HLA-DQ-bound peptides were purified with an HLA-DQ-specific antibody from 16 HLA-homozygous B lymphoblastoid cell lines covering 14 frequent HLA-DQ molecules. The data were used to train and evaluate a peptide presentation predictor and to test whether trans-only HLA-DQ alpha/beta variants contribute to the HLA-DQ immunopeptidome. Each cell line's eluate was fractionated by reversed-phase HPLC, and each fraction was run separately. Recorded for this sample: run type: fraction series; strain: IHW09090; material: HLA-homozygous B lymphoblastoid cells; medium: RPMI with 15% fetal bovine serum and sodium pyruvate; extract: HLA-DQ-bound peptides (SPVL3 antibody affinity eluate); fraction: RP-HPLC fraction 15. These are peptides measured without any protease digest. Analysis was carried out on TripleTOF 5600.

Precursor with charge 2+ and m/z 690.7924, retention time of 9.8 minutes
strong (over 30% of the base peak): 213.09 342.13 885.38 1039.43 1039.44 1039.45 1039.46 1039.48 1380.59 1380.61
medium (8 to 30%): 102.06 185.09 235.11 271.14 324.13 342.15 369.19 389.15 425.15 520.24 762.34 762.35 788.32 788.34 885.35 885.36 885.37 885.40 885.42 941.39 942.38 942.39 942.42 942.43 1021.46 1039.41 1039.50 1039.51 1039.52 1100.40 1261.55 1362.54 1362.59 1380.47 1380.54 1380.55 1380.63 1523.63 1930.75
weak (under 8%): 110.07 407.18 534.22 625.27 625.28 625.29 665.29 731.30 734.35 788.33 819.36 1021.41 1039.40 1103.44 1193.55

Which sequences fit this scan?
1) DPEPGPGGGMAHGTT | 0.99

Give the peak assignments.
1039.46  y12
1380.59  p
213.09  b2
342.13  b3
885.38  y10
942.42  y11
520.24  y12++
102.06  y1-H2O
185.09  a2
1021.46  y12-H2O
1261.55  b14
324.13  b3-H2O
1103.44  b12
731.30  y8
110.07  imm H
788.33  y9

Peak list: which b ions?
b2, b3, b12 and b14.

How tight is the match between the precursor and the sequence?
The deviation from the calculated m/z of 690.7961 is -5.3 ppm.